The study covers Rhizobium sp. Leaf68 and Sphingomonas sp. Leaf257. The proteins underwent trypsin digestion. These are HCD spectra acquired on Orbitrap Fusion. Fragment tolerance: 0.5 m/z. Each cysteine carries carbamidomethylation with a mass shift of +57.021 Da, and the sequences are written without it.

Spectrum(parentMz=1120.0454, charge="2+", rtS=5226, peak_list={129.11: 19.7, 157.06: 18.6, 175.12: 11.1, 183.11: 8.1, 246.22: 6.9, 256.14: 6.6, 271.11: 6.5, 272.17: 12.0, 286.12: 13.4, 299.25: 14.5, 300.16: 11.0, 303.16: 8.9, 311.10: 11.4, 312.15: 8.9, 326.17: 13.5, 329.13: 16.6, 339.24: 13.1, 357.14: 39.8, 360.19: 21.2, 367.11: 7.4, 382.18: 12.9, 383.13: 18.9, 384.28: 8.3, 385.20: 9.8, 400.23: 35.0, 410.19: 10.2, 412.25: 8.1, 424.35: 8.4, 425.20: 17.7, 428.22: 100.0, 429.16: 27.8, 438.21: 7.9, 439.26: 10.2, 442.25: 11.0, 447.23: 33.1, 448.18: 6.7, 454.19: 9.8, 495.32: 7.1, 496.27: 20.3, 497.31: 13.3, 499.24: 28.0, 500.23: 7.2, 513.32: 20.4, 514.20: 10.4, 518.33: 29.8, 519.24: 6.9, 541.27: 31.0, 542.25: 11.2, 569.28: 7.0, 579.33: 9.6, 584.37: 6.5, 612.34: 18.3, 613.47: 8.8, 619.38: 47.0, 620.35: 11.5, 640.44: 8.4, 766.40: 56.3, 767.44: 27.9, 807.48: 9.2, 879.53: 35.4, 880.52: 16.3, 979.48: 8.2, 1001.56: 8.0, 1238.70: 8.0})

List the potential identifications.
GVEAAIADNCPYVIFTASGGAR
Match probability: 99%

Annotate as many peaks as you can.
a2+ (129.11) | b2+ (157.06) | y1+ (175.12) | y2+ (246.22) | b3+ (286.12) | y3+ (303.16) | a4+ (329.13) | b4-H2O+ (339.24) | b4+ (357.14) | y4+ (360.19) | a5+ (400.23) | b5-H2O+ (410.19) | b5+ (428.22) | b5+ isotope (429.16) | y5+ (447.23) | y5+ isotope (448.18) | a6+ (513.32) | y6+ (518.33) | y6+ isotope (519.24) | b6+ (541.27) | b6+ isotope (542.25) | a7+ (584.37) | b7+ (612.34) | b7+ isotope (613.47) | y7+ (619.38) | y7+ isotope (620.35) | y8+ (766.40) | y8+ isotope (767.44) | y9+ (879.53) | y9+ isotope (880.52) | b10+ (1001.56) | y12+ (1238.70)

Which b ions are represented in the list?
b2, b3, b4, b5, b6, b7 and b10.

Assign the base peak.
Ion b5+ is the peak at m/z 428.22: the first 5 residues (GVEAA), charge 1+.

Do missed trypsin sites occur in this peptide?
Missed cleavages: none.

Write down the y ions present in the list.
y1, y2, y3, y4, y5, y6, y7, y8, y9 and y12.